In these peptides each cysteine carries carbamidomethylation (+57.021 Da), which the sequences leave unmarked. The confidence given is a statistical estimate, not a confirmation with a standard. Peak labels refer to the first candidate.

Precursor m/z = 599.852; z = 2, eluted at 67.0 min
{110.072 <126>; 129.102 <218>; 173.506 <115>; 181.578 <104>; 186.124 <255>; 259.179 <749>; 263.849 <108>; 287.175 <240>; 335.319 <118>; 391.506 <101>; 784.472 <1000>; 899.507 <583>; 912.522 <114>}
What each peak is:
m/z 129.102: y(1)-H2O
m/z 186.124: b(2)
m/z 259.179: a(3)
m/z 287.175: b(3)
m/z 784.472: y(7)
m/z 912.522: y(8)
Peptide call: KGTQTSPVPRK (probable)
Formula: C51H91N17O16
Calculated monoisotopic mass: 1197.6830 Da
Bonds covered: 3 of 10
Protein's organism: Homo sapiens
Neutral mass: 1197.689 Da

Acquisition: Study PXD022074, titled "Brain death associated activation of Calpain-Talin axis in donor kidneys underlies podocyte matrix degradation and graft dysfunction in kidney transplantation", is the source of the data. The sample was prepared from Homo sapiens. The study asks whether proteolytic degradation of podocyte cytoskeletal proteins in kidneys donated after brain death relates to post-transplant graft dysfunction. Pooled donor kidney biopsies from suboptimal and good outcome groups were separated by SDS-PAGE, and gel lanes were cut into slices for protein topography and migration analysis (PROTOMAP). Each pool was run in two aliquot lanes. Biopsies homogenised in RIPA with inhibitors; pools of five per outcome separated by SDS-PAGE, lanes cut into horizontal slices, in-gel reduction, alkylation and trypsin digestion; nano-UHPLC-MS/MS on Q Exactive HF, label-free. Experimental condition: run type: fraction series; material: kidney cortex biopsy, pooled; fraction: gel slice 12. For digestion, trypsin was used. Data acquired on Q Exactive HF.